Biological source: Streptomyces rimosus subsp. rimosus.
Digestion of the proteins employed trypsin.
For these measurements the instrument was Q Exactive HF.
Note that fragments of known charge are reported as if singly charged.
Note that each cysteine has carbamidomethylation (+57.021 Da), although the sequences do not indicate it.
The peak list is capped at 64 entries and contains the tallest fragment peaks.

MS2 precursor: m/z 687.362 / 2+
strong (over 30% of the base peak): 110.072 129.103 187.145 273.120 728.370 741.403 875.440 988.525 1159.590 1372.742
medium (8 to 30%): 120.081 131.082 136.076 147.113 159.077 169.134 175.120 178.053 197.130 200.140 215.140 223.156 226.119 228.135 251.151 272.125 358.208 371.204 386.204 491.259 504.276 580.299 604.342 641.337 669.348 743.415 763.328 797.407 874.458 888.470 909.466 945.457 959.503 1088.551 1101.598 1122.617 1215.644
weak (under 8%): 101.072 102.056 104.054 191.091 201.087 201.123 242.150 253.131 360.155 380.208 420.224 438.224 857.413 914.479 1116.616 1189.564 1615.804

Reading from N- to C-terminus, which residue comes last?
That is arginine (R).

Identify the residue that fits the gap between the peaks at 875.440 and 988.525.
Peak-to-peak difference 113.085; matches leucine or isoleucine (L/I), residue mass 113.084.

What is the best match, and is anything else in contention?
SANLLFSHELSR, 99%

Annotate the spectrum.
mz,ion
175.12,y1 +R
504.28,y4 +ELS
641.34,y5 +H
728.37,y6 +S
875.44,y7 +F
438.22,y7 2+
988.53,y8 +L
1101.60,y9 +L
1215.64,y10 +N
159.08,b2 +SA
273.12,b3 +N
386.20,b4 +L
358.21,y3-NH3
131.08,a2
102.06,imm(E)
110.07,imm(H)
120.08,imm(F)

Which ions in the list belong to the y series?
y1, y4, y5, y6, y7, y8, y9 and y10.

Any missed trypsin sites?
No.

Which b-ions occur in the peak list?
b2, b3 and b4.